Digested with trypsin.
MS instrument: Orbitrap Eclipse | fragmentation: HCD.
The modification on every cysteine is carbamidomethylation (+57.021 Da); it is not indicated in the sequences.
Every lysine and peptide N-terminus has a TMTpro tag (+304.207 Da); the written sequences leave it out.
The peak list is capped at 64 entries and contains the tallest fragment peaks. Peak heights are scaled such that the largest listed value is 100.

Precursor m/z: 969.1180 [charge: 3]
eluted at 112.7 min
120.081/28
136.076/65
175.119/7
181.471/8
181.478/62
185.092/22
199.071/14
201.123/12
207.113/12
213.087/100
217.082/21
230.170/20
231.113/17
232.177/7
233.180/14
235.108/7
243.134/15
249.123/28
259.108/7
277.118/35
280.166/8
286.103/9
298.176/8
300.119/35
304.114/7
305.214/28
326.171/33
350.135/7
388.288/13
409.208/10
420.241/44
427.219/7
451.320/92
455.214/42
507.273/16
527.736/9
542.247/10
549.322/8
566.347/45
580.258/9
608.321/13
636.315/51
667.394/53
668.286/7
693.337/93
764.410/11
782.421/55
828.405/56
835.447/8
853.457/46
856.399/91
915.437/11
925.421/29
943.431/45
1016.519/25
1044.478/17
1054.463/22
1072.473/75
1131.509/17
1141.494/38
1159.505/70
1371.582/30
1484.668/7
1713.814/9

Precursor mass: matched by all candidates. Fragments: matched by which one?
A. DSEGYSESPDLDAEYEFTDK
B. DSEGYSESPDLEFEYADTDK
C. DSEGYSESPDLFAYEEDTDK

B
Matched b and y ion counts: 13 for A, 16 for B and 14 for C.

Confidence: near certain
Ion assignments: imm F 120.081; imm Y 136.076; int. SP 185.092; int. SE-18 199.071; int. YA-28 207.113; int. PD 213.087; int. SE 217.082; int. YA 235.108; int. LE 243.134; int. EF-28 249.123; int. EF-18 259.108; int. EF 277.118; int. SES-18 286.103; int. SPD 300.119; int. SES 304.114; intact tag 305.214; int. PDL 326.171; int. EGY 350.135; b1 420.241; y1 451.320; int. PDLE 455.214; b2 507.273; y2-17 549.322; y2 566.347; a3 608.321; b3 636.315; y3 667.394; b4 693.337; y4-18 764.410; y4 782.421; a5 828.405; y5-18 835.447; y5 853.457; b5 856.399; a6 915.437; b6-18 925.421; b6 943.431; y6 1016.519; a7 1044.478; b7-18 1054.463; b7 1072.473; a8 1131.509; b8-18 1141.494; b8 1159.505; b10 1371.582; b11 1484.668